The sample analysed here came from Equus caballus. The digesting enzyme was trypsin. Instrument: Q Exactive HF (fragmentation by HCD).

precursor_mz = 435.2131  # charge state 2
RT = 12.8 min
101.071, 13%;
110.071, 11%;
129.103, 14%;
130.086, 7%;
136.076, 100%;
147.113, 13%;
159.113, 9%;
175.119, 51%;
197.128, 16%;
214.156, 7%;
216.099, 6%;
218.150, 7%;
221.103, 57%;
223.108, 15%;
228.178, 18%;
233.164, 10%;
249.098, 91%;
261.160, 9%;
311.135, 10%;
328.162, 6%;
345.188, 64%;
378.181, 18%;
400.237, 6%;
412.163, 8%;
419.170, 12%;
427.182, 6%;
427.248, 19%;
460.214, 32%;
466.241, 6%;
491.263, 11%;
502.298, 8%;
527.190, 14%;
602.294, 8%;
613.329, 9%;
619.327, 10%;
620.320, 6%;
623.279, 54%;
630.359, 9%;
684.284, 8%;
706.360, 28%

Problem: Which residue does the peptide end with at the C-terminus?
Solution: Residue: lysine (K).

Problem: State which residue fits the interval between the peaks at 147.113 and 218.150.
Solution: Difference 71.037, in line with alanine (A) (residue mass 71.037).

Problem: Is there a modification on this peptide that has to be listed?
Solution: Yes. Modification entry: carbamidomethylation on C5.

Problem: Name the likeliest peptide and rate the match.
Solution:
  YSQIC(cam)AK [almost certain]

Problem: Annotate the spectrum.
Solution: immonium Y at 136.076, y6 at 706.360, y3 at 378.181, a2 at 223.108, y1-H2O at 129.103, y1 at 147.113, immonium Q at 101.071, y4 at 491.263, y5 at 619.327, y5-NH3 at 602.294, y1-NH3 at 130.086, y2 at 218.150

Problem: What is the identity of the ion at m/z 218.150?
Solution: Peak at m/z 218.150, assigned y2: the last 2 residues (AK), charge 1+.

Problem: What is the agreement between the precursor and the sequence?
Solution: The error is +0.4 ppm relative to the theoretical m/z of 435.2129.